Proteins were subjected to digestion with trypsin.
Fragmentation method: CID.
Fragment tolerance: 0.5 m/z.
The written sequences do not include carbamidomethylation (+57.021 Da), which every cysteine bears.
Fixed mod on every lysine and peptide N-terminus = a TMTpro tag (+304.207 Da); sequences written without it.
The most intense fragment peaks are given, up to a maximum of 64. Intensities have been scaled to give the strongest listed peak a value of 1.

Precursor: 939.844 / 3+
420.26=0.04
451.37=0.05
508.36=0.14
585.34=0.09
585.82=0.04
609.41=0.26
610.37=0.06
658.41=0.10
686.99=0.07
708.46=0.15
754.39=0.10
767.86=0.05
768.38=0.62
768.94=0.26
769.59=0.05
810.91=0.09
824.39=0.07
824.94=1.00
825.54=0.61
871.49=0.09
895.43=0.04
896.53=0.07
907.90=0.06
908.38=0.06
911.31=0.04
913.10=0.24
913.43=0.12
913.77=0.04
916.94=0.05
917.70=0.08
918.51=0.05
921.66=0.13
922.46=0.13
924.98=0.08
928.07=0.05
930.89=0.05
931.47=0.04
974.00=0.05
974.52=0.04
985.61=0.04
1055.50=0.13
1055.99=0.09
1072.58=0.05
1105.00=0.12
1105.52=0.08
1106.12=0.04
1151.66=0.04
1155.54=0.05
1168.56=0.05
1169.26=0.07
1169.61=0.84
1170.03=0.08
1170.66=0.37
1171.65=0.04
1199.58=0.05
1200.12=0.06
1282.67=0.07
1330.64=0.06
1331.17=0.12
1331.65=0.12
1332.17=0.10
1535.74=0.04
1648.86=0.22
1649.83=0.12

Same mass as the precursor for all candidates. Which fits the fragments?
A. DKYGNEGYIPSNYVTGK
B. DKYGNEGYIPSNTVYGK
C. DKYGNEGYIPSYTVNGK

DKYGNEGYIPSNYVTGK, choice A.

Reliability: 99%
Matched peaks: 420.26: b1, 451.37: y1, 508.36: y2, 585.34: y8^2, 609.41: y3, 610.37: y3 isotope, 658.41: b6^2, 686.99: b7^2, 708.46: y4, 768.38: b8^2, 824.94: b9^2, 871.49: y5, 916.94: b11^2, 974.00: b12^2, 985.61: y6, 1055.99: b13^2, 1105.00: b14^2, 1151.66: y8-18, 1155.54: b15^2, 1168.56: b5-18, 1169.61: y8, 1200.12: y16^2, 1282.67: y9, 1535.74: b8, 1648.86: b9, 1649.83: b9 isotope